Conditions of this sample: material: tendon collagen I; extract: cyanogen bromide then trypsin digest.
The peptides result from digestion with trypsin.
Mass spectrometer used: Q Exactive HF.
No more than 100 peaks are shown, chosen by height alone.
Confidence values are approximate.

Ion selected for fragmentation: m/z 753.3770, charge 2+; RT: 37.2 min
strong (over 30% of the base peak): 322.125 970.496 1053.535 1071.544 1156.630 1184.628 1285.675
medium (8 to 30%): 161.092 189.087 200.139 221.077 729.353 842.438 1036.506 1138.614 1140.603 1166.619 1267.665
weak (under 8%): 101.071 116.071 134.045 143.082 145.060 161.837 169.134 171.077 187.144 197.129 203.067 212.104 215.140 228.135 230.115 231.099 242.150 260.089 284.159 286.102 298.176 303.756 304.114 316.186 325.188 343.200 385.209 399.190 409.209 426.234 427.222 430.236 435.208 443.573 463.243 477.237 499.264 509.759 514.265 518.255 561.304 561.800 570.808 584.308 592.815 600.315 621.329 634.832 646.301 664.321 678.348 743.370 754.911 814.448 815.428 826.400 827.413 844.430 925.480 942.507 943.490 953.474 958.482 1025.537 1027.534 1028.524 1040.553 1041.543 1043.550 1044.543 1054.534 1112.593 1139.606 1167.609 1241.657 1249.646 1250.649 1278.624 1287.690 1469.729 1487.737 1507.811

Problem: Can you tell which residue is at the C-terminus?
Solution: It is aspartate (D).

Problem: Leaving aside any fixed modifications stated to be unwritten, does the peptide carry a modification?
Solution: Negative.

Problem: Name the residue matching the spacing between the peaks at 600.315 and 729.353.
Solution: The spacing comes out at 129.038. That corresponds to glutamate (E), residue mass 129.043.

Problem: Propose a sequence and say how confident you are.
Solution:
- NIDRTELQTITSD - 0.99

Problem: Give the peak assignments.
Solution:
ion	m/z
y1	134.045
y2	221.077
y3	322.125
y4	435.208
y6	664.321
y11	1278.624
b2	228.135
b4	499.264
b5	600.315
b6	729.353
b7	842.438
b8	970.496
b9	1071.544
b10	1184.628
b10^2	592.815
b11	1285.675
y2-H2O	203.067
y3-H2O	304.114
y6-H2O	646.301
b8-NH3	953.474
b8-NH3^2	477.237
b9-H2O	1053.535
b10-H2O	1166.619
b10-NH3^2	584.308
b11-H2O	1267.665
b11-NH3^2	634.832
b12-NH3^2	678.348
a2	200.139
a7	814.448
a8	942.507
a9	1043.550
a10	1156.630
int. TS-CO	161.092
int. TS-H2O	171.077
int. TI-CO	187.144
int. TS	189.087
int. TI-H2O	197.129
int. QT-H2O	212.104
int. TI	215.140
int. QT	230.115
int. TE	231.099
int. LQ	242.150
int. TIT-H2O	298.176
int. TIT	316.186
int. LQT-H2O	325.188
int. LQT	343.200
Imm-Q	101.071
b9-H2O iso1	1054.534

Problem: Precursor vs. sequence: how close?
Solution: +1.7 ppm, based on a calculated m/z of 753.3757.